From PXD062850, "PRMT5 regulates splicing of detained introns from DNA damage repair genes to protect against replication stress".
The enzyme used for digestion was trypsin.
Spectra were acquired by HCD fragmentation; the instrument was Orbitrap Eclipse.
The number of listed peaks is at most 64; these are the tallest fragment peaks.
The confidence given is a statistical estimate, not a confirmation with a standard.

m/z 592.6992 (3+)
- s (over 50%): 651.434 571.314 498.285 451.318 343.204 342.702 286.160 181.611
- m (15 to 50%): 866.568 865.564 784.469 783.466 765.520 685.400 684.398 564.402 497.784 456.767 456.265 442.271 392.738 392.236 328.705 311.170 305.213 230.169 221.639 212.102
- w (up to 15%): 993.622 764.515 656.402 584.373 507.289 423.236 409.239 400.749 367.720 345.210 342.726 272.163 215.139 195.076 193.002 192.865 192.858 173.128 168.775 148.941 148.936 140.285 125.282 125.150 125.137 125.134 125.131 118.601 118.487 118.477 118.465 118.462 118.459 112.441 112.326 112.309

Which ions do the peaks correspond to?
ion	m/z
y1	451.32
b2++	286.16
b2	571.31
y3	651.43
b3++	342.70
b6-H2O++ 13C	498.29
b6-H2O++	497.78
y2	564.40
b4	783.47
b3	684.40
b1	442.27
b5++	456.27
b4++	392.24
intact tag	305.21
b1++	221.64
y5	865.56
y4	764.52
y6	993.62
a3	656.40
internal-TL	215.14

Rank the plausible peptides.
[+304.2071]-HEIVQTLSLK[+304.2071] (0.99)

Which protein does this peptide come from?
Methanethiol oxidase (SELENBP1, Q13228), residues 236 to 245.

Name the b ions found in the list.
b1, b2, b3, b4 and b5.

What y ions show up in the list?
y1, y2, y3, y4, y5 and y6.